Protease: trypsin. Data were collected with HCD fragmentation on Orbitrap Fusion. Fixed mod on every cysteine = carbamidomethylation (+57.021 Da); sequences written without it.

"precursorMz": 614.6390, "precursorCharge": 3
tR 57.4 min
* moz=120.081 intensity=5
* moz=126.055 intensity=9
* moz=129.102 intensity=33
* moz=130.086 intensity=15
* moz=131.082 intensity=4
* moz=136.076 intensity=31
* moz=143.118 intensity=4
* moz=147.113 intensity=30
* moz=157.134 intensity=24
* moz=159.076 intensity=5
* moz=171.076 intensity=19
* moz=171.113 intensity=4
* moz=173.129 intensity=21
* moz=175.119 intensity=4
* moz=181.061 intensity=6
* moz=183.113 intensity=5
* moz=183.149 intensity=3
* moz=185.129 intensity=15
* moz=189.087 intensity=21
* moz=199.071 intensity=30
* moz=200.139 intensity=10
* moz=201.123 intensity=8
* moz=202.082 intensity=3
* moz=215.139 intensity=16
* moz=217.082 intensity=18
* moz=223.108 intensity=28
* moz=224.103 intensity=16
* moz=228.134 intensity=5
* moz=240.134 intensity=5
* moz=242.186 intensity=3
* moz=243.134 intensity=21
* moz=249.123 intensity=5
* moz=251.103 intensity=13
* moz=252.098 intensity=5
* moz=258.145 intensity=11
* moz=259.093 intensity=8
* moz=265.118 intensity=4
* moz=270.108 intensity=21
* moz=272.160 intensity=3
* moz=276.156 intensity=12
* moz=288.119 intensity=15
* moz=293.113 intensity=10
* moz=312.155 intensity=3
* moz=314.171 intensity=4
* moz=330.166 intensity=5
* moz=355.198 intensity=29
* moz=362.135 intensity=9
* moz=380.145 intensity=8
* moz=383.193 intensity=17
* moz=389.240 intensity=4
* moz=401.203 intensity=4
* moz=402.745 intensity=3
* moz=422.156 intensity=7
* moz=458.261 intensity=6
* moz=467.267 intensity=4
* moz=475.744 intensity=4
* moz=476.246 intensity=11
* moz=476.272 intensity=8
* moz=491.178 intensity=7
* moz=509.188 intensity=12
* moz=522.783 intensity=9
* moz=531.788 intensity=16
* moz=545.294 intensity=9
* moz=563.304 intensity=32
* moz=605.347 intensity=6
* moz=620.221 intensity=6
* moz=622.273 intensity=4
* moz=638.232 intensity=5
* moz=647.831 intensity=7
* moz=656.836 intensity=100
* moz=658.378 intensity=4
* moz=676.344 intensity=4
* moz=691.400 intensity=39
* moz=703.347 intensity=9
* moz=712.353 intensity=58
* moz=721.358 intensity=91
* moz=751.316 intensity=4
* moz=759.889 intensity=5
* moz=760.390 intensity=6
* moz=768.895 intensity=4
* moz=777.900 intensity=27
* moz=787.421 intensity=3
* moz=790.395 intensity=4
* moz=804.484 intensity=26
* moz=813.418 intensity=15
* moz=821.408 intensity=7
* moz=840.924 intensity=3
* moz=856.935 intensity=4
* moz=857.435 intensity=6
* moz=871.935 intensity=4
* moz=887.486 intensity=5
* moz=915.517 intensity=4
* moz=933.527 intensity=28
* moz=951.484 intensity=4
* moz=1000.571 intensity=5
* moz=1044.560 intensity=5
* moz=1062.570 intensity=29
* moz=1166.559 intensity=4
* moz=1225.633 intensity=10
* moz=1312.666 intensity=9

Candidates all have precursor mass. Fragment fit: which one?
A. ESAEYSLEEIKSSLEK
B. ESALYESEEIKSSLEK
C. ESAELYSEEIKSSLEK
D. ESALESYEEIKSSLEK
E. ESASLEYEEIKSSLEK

Which one? D, ESALESYEEIKSSLEK. Count the b and y ions that match: 17 for A, 19 for B, 19 for C, 22 for D and 18 for E.

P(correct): 0.99
What each peak is:
147.113: y1
276.156: y2
389.240: y3
476.272: y4
563.304: y5
691.400: y6
804.484: y7
402.745: y7^2
933.527: y8
467.267: y8^2
1062.570: y9
531.788: y9^2
1225.633: y10
1312.666: y11
656.836: y11^2
721.358: y12^2
777.900: y13^2
813.418: y14^2
856.935: y15^2
217.082: b2
288.119: b3
401.203: b4
129.102: y1-H2O
130.086: y1-NH3
258.145: y2-H2O
458.261: y4-H2O
545.294: y5-H2O
915.517: y8-H2O
1044.560: y9-H2O
522.783: y9-H2O^2
647.831: y11-H2O^2
712.353: y12-H2O^2
768.895: y13-H2O^2
199.071: b2-H2O
270.108: b3-H2O
383.193: b4-H2O
189.087: a2
131.082: internal-SA-CO
157.134: internal-AL-CO
159.076: internal-SA
173.129: internal-SL-CO
183.113: internal-SL-H2O
185.129: internal-AL
201.123: internal-SL
215.139: internal-LE-CO
223.108: internal-SY-CO
242.186: internal-IK
243.134: internal-LE
251.103: internal-SY
259.093: internal-EE
265.118: internal-YE-CO
272.160: internal-SAL
293.113: internal-YE
312.155: internal-LES-H2O
314.171: internal-ALE
330.166: internal-LES
362.135: internal-ESY-H2O
380.145: internal-ESY
422.156: internal-YEE
509.188: internal-ESYE
136.076: immonium Y
857.435: y15^2 M+1